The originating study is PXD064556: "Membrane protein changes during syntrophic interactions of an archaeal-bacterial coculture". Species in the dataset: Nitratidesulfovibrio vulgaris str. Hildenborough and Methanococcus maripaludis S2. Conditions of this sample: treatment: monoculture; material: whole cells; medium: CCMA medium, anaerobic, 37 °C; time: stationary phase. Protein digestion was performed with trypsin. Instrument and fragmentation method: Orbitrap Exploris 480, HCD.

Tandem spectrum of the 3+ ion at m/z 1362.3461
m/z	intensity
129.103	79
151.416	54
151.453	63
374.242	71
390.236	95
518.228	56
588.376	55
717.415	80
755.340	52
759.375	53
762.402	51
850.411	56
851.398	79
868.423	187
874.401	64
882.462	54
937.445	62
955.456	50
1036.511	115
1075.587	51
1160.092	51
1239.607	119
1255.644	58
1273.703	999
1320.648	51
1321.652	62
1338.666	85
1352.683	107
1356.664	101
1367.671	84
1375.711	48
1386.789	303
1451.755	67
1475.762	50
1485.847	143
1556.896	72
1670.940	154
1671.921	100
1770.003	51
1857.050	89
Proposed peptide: MEKEQLDFDTVLKEAQELGIAETNPHQDISGLDTAAK - tentative, 60%; or another sequence or form - tentative, 40%
Assigned peaks: y13 at 1352.683 | precursor-NH3³⁺ at 1356.664 | y4 at 390.236 | y1-H2O at 129.103 | b7 at 874.401 | y12 at 1255.644 | b4 at 518.228 | b6 at 759.375 | y8 at 762.402
Likely interfering peptide: AYTSAFNLSVNAVIPTSATVETIVQK/2 at m/z 1362.73, with y3 at 374.242 | y5 at 588.376 | y6 at 717.415 | b7 at 755.340 | b8 at 868.423 | b9 at 955.456 | b12 at 1239.607 | y12 at 1273.703 | b13 at 1338.666 | y13 at 1386.789 | b14 at 1451.755 | y15 at 1556.896 | y16 at 1670.940 | y17 at 1770.003 | y18 at 1857.050